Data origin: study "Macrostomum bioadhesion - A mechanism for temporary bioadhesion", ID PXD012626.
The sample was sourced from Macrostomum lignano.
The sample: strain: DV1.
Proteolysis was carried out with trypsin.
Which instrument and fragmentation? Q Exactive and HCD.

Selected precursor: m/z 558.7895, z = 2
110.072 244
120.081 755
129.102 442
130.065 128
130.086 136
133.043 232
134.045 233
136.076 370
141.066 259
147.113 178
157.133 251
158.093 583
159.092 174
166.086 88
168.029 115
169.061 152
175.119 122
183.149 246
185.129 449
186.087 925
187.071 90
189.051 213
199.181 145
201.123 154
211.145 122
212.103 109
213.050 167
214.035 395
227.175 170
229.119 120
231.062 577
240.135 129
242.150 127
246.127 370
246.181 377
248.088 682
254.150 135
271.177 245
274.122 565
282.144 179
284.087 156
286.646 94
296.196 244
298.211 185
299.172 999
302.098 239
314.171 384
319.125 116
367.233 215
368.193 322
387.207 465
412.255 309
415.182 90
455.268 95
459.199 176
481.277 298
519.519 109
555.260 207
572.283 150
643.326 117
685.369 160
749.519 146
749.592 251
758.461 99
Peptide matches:
1. NALLC[Carbamidomethyl]ILAND (0.99)
Modifications: carbamidomethylation on C5
Calculated monoisotopic mass: 1115.5645 Da
Error: -0.0 ppm
Share of listed intensity explained: 40%
Bonds covered: 8 of 9
Termini: one end was not made by the enzyme
Peak labels: Imm-C(cam) at 133.043, y1 at 134.045, a2 at 158.093, b2-NH3 at 169.061, b2 at 186.087, y2-NH3 at 231.062, y2 at 248.088, a3 at 271.177, b3-NH3 at 282.144, int. ALL at 298.211, b3 at 299.172, y3-NH3 at 302.098, y3 at 319.125, int. LLC[Carbamidomethyl] at 387.207, b4 at 412.255, y4-NH3 at 415.182, b5-NH3 at 555.260, b5 at 572.283, b6 at 685.369